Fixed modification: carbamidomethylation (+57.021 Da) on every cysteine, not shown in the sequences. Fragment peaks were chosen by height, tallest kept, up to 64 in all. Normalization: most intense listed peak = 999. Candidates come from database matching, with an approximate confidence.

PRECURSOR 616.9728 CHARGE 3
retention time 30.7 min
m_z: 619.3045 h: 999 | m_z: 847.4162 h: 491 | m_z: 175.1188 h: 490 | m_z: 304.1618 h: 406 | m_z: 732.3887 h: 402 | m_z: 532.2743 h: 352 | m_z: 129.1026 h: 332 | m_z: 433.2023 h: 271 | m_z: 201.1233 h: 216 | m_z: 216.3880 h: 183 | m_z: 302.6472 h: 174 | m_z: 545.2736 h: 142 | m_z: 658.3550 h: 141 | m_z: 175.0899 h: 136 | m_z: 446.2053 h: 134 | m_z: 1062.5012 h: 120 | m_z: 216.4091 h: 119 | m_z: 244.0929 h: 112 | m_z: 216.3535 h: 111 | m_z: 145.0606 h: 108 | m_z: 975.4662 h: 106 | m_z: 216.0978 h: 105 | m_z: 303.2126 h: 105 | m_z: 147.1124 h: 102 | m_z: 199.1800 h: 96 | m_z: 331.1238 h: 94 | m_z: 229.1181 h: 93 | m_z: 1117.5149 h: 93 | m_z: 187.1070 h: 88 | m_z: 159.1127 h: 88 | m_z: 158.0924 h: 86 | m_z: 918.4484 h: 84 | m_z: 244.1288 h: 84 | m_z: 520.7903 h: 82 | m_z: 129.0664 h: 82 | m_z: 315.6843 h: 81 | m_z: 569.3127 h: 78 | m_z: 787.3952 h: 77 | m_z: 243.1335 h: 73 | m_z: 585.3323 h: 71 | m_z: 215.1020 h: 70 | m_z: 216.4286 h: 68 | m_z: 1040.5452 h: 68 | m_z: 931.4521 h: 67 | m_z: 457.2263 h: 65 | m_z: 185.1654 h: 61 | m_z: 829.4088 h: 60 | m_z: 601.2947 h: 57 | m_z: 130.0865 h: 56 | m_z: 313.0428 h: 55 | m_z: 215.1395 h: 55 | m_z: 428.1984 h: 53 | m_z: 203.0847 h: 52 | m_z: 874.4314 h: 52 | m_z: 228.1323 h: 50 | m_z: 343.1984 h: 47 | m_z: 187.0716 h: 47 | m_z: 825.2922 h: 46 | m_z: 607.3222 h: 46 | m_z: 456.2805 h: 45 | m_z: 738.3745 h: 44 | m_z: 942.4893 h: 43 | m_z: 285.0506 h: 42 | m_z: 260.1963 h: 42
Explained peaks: int GA 129.0664 | int SG 145.0606 | y1-NH3 158.0924 | int SV-CO 159.1127 | a2 175.0899 | y1 175.1188 | int AD 187.0716 | int SV 187.1070 | int LS 201.1233 | b2 203.0847 | int DV 215.1020 | int LE-CO 215.1395 | int SGA 216.0978 | int DL 229.1181 | int LE 243.1335 | int GAD 244.0929 | int KD 244.1288 | y2 304.1618 | int SGAD 331.1238 | int KDV 343.1984 | b4-H2O 428.1984 | y3 433.2023 | b4 446.2053 | int KDVL 456.2805 | b9-H2O^2 457.2263 | y4 532.2743 | b5 545.2736 | y5-H2O 601.2947 | y5 619.3045 | b6 658.3550 | y6 732.3887 | b7 787.3952 | y7-H2O 829.4088 | y7 847.4162 | b8 874.4314 | y8 918.4484 | b9 931.4521 | y9 975.4662 | y10 1062.5012 | b11 1117.5149
Top candidate: AMKDVLESGADLSVEER (prob. 0.99)
Mass error: +1.7 ppm; Matched intensity: 75%; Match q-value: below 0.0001; Protein: 14-3-3 protein (EmuJ_001192500, A0A068Y0R4); Residues: 29-45; Species: Echinococcus multilocularis; Order not fixed by the main ion series: A1-M2, K3-D4

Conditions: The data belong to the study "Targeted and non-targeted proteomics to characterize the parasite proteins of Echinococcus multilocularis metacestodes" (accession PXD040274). The specimen is from Echinococcus multilocularis. Sample conditions: material: metacestode vesicle tissue; method: nanoLC C18, Q Exactive, data-dependent label-free. Proteins were subjected to digestion with trypsin. Which fragmentation method? HCD.